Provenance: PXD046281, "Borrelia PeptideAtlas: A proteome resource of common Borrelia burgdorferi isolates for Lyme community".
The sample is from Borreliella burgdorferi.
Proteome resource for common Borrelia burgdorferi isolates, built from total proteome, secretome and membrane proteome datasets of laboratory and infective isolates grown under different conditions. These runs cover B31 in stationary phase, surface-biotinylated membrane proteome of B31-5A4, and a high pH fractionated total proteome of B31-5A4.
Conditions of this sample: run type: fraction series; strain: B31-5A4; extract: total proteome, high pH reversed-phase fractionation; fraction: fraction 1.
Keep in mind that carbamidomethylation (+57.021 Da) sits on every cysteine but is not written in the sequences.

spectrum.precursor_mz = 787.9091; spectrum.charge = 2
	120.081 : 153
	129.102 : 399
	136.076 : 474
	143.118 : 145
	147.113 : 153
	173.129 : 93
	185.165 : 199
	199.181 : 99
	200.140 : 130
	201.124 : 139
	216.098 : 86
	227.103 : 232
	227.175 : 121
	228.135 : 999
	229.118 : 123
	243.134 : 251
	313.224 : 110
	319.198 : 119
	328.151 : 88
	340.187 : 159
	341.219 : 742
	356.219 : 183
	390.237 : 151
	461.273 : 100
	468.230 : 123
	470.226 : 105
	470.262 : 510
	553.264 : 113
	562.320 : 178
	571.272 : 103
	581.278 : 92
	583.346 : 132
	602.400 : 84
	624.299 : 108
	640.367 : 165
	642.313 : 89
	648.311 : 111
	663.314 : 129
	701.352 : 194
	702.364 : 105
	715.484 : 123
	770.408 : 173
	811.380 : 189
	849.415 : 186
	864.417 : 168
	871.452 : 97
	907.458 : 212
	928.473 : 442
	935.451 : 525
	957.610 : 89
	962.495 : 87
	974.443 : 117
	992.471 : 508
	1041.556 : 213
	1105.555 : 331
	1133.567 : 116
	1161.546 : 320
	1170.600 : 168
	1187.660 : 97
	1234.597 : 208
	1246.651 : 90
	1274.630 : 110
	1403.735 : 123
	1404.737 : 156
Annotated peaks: no ion series assigned
Candidate: no reliable match
Neutral mass: 1573.804 Da